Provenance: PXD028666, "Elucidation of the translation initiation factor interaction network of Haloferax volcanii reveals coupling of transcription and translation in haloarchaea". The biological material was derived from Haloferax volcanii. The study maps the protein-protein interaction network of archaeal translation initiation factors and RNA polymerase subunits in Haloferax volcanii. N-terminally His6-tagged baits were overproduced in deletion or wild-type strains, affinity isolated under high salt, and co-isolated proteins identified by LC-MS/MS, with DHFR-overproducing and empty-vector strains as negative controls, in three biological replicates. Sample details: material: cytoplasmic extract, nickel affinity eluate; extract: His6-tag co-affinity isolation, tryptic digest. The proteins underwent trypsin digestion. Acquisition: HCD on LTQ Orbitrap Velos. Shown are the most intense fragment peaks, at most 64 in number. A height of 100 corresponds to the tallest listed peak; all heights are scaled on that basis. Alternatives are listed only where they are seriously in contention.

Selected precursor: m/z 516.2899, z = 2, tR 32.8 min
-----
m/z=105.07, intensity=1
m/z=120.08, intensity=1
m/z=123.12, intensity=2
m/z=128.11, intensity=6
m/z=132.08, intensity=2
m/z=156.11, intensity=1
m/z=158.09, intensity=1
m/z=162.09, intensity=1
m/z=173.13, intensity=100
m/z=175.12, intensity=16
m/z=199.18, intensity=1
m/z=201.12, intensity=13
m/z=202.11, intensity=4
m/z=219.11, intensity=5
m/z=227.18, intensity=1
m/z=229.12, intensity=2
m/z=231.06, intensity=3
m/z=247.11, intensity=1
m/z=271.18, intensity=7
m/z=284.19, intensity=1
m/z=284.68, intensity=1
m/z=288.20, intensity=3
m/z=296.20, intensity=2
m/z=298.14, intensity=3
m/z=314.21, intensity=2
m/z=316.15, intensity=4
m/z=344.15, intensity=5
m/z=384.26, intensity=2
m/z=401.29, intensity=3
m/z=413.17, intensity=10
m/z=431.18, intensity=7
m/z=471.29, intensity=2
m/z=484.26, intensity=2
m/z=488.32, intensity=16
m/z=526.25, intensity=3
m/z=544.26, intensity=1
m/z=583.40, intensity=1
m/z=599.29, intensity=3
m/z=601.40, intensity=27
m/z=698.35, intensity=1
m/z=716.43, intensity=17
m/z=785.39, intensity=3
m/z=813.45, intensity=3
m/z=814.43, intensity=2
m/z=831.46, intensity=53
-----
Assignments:
| m/z | ion |
|---|---|
| 158.09 | y1-17 |
| 173.13 | a2 |
| 175.12 | y1 |
| 199.18 | internal LI-28 |
| 201.12 | b2 |
| 227.18 | internal LI |
| 229.12 | internal ID |
| 231.06 | internal DD |
| 271.18 | y2-17 |
| 288.20 | y2 |
| 296.20 | internal ISL-18 |
| 298.14 | b3-18 |
| 314.21 | internal ISL |
| 316.15 | b3 |
| 344.15 | internal IDD |
| 384.26 | y3-17 |
| 401.29 | y3 |
| 413.17 | b4-18 |
| 431.18 | b4 |
| 471.29 | y4-17 |
| 488.32 | y4 |
| 526.25 | b5-18 |
| 544.26 | b5 |
| 583.40 | y5-18 |
| 601.40 | y5 |
| 716.43 | y6 |
| 813.45 | y7-18 |
| 814.43 | y7-17 |
| 831.46 | y7 |
Candidate sequences:
1. SIDDISLIR, very strong
Monoisotopic mass: 1030.5659 Da; Precursor error: -0.6 ppm; Share of listed intensity explained: 89%; Cleavages seen: 7 of 8; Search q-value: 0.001; Residues whose order the peaks leave open: S1-I2